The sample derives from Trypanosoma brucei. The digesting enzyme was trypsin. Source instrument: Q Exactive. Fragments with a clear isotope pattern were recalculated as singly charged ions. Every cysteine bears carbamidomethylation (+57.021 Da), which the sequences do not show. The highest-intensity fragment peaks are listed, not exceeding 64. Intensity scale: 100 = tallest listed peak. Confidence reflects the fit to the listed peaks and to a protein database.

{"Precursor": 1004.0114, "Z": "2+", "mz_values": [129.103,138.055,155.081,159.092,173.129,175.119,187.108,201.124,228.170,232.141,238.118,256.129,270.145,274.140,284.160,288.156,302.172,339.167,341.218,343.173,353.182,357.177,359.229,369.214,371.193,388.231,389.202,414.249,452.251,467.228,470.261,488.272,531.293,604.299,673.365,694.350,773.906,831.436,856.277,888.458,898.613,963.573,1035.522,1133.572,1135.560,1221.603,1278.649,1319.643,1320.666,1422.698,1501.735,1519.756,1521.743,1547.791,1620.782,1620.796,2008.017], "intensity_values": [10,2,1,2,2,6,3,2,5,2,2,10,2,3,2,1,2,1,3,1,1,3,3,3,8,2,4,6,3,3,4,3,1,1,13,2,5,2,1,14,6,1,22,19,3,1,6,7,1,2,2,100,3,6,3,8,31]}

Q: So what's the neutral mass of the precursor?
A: The expression (m/z − 1.00728) × 2 evaluates to 2006.008 Da.

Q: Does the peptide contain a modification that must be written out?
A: Negative.

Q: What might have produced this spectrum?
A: VSSITPGSGSVFGASPSTGVGR (high)

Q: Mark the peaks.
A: 155.081 internal PG | 173.129 internal SI-CO | 175.119 y1 | 187.108 b2 | 201.124 internal SI | 232.141 y2 | 256.129 b3-H2O | 270.145 internal SSI-H2O | 274.140 b3 | 284.160 internal SIT-H2O | 288.156 internal SSI | 302.172 internal SIT | 369.214 b4-H2O | 388.231 y4 | 389.202 internal SSIT | 470.261 b5-H2O | 488.272 b5 | 673.365 y7 | 831.436 y9 | 888.458 y10 | 1035.522 y11 | 1278.649 y14 | 1422.698 y16 | 1501.735 y17-H2O | 1519.756 y17 | 1620.796 y18

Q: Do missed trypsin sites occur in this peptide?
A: No missed cleavages.

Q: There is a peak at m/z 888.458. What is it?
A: Identity of m/z 888.458: y10 - the last 10 residues (GASPSTGVGR), charge 1+.

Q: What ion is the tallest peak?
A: m/z 1519.756 is identified as y17, representing the last 17 residues (PGSGSVFGASPSTGVGR), charge 1+.

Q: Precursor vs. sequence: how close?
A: The error is +0.7 ppm relative to the theoretical m/z of 1004.0107.